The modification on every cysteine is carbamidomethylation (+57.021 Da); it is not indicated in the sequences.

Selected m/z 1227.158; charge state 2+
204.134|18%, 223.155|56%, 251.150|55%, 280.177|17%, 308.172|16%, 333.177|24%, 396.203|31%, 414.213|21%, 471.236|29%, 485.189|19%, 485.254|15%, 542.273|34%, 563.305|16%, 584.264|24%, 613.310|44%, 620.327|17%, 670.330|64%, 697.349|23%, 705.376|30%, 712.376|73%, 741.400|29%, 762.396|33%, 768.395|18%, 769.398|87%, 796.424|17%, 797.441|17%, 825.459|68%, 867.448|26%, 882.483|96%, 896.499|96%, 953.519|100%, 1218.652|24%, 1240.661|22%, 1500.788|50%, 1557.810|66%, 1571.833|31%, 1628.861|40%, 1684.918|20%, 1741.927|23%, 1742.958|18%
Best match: no peptide assigned

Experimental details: Recorded for this sample: method: data-dependent acquisition. The proteins had been digested by trypsin. The peptide ions were fragmented by HCD.